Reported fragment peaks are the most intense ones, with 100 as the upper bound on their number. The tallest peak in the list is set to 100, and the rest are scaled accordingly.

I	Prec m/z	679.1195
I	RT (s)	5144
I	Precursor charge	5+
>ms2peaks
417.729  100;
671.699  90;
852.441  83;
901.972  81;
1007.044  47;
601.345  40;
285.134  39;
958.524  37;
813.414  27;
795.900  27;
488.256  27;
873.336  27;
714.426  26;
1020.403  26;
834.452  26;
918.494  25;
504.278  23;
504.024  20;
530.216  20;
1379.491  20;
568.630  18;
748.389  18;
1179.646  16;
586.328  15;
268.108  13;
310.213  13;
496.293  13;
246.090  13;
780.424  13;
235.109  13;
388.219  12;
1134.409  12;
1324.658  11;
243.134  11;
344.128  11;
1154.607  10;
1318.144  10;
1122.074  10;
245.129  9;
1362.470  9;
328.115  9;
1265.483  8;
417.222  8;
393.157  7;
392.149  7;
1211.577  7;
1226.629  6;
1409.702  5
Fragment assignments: 834.45 (y7), 417.73 (y7^2), 795.90 (y13^2), 852.44 (y14^2), 568.63 (y14^3), 901.97 (y15^2), 958.52 (y16^2), 1007.04 (y17^2), 671.70 (y17^3), 1122.07 (y19^2), 748.39 (y19^3), 246.09 (b2), 393.16 (b3), 530.22 (b4), 873.34 (b7), 1020.40 (b8), 1379.49 (b11), 1362.47 (b11-NH3), 243.13 (int EI), 285.13 (int FH), 310.21 (int PLV), 328.12 (int DDP), 344.13 (int PMD), 392.15 (int DFE)
Candidate: NMFHPMDFEDDPLVLNEIREDLRVECSK
Est. probability: 90%
Modifications: none; Calculated mass: 3390.5683 Da; Share of listed intensity explained: 67%; Protein match: 17S U2 SnRNP complex component HTATSF1 (Htatsf1, Q8BGC0); Location: 271-298

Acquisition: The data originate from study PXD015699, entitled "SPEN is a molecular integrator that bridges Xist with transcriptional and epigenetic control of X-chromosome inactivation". Sampled organism(s): Mus musculus. Recorded for this sample: material: nuclear extract; extract: GFP-trap immunoprecipitate. Proteins were proteolysed with trypsin. Setup: Q Exactive HF-X, HCD.